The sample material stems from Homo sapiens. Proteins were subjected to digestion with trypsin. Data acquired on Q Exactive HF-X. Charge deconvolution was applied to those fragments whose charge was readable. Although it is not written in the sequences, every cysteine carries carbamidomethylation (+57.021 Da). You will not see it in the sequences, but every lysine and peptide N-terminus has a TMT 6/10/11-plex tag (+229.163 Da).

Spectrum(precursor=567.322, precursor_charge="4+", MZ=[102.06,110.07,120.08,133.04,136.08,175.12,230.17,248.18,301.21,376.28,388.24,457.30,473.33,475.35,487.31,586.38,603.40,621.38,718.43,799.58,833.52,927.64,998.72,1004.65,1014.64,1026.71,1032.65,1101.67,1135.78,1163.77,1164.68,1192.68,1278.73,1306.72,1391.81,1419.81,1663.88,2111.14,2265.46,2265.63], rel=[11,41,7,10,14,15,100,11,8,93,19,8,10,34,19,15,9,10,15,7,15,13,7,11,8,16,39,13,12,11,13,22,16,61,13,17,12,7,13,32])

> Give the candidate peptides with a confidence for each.
ASVSTKCNLEDQVK
Estimated probability: 99%

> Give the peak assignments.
{"102.06": "immonium E", "133.04": "immonium C(cam)", "230.17": "tag ion", "301.21": "b1", "376.28": "y1", "388.24": "b2", "475.35": "y2", "487.31": "b3", "586.38": "y3-NH3", "603.40": "y3", "718.43": "y4", "1004.65": "a6", "1014.64": "b6-H2O", "1032.65": "b6", "1164.68": "a7", "1192.68": "b7", "1278.73": "a8", "1306.72": "b8", "1391.81": "a9", "1419.81": "b9", "1663.88": "b11"}

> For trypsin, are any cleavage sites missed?
1: after K6.

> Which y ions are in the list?
y1, y2, y3 and y4.

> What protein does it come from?
Transport and Golgi organization protein 1 homolog (MIA3, Q5JRA6), residues 1480 to 1493.